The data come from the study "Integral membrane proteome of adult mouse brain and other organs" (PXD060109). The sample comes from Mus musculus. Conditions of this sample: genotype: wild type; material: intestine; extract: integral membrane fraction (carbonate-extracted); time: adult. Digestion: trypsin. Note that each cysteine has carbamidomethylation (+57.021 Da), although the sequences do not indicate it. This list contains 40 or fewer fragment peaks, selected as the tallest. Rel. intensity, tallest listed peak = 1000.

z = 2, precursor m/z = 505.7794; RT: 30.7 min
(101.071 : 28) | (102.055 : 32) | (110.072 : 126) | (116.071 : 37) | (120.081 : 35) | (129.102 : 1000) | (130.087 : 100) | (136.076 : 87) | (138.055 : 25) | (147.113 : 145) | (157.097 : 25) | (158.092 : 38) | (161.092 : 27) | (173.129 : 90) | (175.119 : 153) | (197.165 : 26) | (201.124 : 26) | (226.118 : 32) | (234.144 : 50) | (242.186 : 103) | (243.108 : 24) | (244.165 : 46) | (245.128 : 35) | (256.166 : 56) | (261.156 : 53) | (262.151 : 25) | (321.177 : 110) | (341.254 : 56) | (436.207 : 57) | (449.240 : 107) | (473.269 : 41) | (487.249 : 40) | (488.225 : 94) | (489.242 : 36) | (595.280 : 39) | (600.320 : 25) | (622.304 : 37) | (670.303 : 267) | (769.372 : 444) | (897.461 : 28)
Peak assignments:
- y1 +K, 147.11
- y2 +S, 234.14
- y3 +S, 321.18
- y4 +D, 436.21
- y6 +YA, 670.30
- y7 +V, 769.37
- y8 +K, 897.46
- y8 2+, 449.24
- b2 +LK, 242.19
- b3 +V, 341.25
- y1-H2O, 129.10
- y1-NH3, 130.09
- Y immonium, 136.08
Best candidate: LKVYADSSK (almost certain)
Modifications: none
Share of listed intensity explained: 67%
Backbone bonds with an ion: 7 of 8
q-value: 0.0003
Source protein: Tripartite motif-containing protein 14 (Trim14, Q8BVW3)
Residues: 98-106
Organism: Mus musculus
Precursor neutral mass: 1009.544 Da
Order not fixed by the main ion series: Y4-A5